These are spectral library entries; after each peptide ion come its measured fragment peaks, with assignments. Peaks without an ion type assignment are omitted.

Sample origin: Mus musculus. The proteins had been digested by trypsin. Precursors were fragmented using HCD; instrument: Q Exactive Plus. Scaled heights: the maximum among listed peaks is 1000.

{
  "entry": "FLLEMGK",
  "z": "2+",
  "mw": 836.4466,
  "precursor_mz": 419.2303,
  "mzs": [84.081, 86.097, 104.053, 120.081, 129.102, 147.112, 204.133, 233.164, 243.133, 261.159, 335.174, 446.204, 464.217, 577.300, 690.388],
  "intensities": [86, 551, 37, 1000, 132, 70, 184, 425, 106, 109, 263, 38, 102, 310, 42],
  "assignment": ["imm K-NH3", "imm L/I", "imm M", "imm F", "y1-H2O", "y1", "y2", "a2", "int LE", "b2", "y3", "y4-H2O", "y4", "y5", "y6"]
}
Match confidence: very strong

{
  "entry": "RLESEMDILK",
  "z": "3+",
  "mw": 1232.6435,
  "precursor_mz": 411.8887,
  "mzs": [86.097, 102.055, 104.053, 129.102, 130.086, 147.112, 191.118, 260.197, 270.192, 360.157, 399.234, 468.259, 486.269, 488.309, 587.316, 615.308, 619.349],
  "intensities": [1000, 341, 521, 390, 137, 267, 142, 231, 167, 104, 225, 153, 153, 205, 101, 253, 177],
  "assignment": ["imm L/I", "imm E", "imm M", "y1-H2O", "y1-NH3", "y1", "b3-H2O++", "y2", "b2", "int MDI", "b3", "b4-H2O", "b4", "y4", "a5", "b5", "y5"]
}
Match confidence: very strong

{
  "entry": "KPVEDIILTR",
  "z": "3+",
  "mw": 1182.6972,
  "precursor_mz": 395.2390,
  "mzs": [84.045, 84.081, 86.097, 102.055, 175.119, 199.180, 227.175, 276.166, 389.250, 441.197, 502.336, 569.291, 682.375],
  "intensities": [30, 110, 1000, 44, 132, 304, 63, 45, 187, 29, 84, 78, 87],
  "assignment": ["imm E-H2O", "imm K-NH3", "imm L/I", "imm E", "y1", "int II-CO", "int II", "y2", "y3", "int PVED", "y4", "b5", "b6"]
}
Match confidence: very strong

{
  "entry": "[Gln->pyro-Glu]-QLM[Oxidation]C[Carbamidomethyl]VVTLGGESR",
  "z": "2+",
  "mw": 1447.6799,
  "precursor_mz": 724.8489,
  "mzs": [102.055, 175.119, 262.150, 372.158, 505.238, 532.187, 618.316, 631.246, 719.370, 818.431, 917.495, 1077.532],
  "intensities": [112, 476, 108, 762, 1000, 130, 152, 114, 793, 793, 161, 158],
  "assignment": ["imm E", "y1", "y2", "b3", "y5", "b4", "y6", "b5", "y7", "y8", "y9", "y10"]
}
Match confidence: very strong